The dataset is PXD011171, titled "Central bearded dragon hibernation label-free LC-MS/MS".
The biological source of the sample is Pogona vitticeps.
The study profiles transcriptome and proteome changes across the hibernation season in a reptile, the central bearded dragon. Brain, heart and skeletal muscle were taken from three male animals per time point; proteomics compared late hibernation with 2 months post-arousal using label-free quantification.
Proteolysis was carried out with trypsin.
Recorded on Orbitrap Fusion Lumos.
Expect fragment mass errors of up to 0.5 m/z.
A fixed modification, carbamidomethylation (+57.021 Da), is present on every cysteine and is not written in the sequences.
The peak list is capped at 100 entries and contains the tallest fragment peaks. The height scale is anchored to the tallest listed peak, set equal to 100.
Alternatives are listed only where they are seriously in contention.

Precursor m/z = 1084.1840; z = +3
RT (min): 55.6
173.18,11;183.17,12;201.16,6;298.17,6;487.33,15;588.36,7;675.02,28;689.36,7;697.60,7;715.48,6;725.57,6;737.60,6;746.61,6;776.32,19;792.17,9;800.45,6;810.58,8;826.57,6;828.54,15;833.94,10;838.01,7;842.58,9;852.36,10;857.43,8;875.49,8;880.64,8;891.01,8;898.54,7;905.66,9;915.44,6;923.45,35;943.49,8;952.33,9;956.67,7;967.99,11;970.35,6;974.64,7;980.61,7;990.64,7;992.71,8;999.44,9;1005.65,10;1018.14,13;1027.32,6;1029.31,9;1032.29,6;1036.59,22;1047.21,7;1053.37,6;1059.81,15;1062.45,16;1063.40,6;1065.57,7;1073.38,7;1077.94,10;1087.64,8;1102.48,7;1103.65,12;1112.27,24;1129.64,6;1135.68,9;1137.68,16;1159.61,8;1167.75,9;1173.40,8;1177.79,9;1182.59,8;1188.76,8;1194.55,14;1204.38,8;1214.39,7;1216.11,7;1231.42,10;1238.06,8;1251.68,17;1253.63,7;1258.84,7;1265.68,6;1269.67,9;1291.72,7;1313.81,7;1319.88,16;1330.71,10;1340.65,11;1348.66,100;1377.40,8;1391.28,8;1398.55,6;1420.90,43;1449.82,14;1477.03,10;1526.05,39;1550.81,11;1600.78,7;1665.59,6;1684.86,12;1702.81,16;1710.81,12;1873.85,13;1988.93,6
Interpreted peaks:
a2: 173.18
b2-H2O: 183.17
b2: 201.16
b3: 298.17
y5: 487.33
y6: 588.36
y14(2+): 675.02
y7: 689.36
y15(2+): 725.57
y8: 776.32
b9: 915.44
y9: 923.45
b17(2+): 952.33
b19(2+): 1029.31
y10: 1036.59
y21(2+): 1112.27
y11: 1137.68
y22-H2O(2+): 1159.61
y12: 1194.55
b23(2+): 1238.06
y13: 1251.68
y25(2+): 1319.88
y14-H2O: 1330.71
y14: 1348.66
y26(2+): 1377.40
y27(2+): 1420.90
y15: 1449.82
y28(2+): 1477.03
y29(2+): 1526.05
y16: 1550.81
y17: 1710.81
y18: 1873.85
y19: 1988.93
Putative IDs:
  TVPISDSSQLPHDYCTTPGGTLFSTTPGGTR	almost certain
Mods: only the fixed ones
Monoisotopic mass: 3249.5248 Da
Error: +1.6 ppm
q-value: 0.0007
Protein: Eukaryotic translation initiation factor 4E-binding protein 2 (EIF4EBP2, A0A6J0SQZ0)
Location: 19-49
Taxon: Pogona vitticeps
Order taken from the database: T1-V2, S7-Q9, P11-H12, P27-R31